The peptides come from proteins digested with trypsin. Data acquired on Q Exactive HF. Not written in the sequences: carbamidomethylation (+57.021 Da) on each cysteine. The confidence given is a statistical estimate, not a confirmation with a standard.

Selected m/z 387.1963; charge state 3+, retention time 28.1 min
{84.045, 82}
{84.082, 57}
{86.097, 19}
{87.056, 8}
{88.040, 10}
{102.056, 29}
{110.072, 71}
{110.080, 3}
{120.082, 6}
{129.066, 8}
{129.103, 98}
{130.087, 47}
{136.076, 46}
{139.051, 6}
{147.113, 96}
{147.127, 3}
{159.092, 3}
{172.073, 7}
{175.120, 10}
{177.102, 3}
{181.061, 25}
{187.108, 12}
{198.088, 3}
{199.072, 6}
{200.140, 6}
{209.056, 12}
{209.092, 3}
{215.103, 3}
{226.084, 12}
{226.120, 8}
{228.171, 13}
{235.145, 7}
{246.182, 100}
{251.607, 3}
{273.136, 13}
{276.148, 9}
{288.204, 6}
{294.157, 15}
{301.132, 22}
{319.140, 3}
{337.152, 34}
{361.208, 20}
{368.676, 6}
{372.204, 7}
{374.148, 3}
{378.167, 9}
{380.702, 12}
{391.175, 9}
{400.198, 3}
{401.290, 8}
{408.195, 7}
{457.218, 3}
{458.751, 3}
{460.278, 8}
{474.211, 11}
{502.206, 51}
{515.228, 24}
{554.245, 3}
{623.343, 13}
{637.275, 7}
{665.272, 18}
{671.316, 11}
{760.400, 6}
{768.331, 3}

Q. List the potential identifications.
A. ENGVHYVDVK
Probability correct: 0.99

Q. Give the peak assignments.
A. {"84.05": "imm E-H2O", "84.08": "imm K-NH3", "87.06": "imm N", "88.04": "imm D", "102.06": "a1+", "110.07": "imm H", "129.10": "y1-H2O+", "130.09": "y1-NH3+", "136.08": "imm Y", "147.11": "y1+", "226.08": "b2-H2O+", "228.17": "y2-H2O+", "246.18": "y2+", "294.16": "internal GVH", "361.21": "y3+", "378.17": "internal YVD", "380.70": "y6++", "400.20": "internal VHY", "457.22": "internal GVHY", "458.75": "y8++", "460.28": "y4+", "515.23": "internal HYVD", "623.34": "y5+", "760.40": "y6+"}

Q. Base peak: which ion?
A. m/z: 246.182 | Ion: y2+ | Description: the last 2 residues (VK), charge 1+

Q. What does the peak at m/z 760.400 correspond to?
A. mz=760.400; ion=y6+; description=the last 6 residues (HYVDVK), charge 1+

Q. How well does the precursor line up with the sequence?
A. Theoretical m/z = 387.1963, thus error = +0.1 ppm.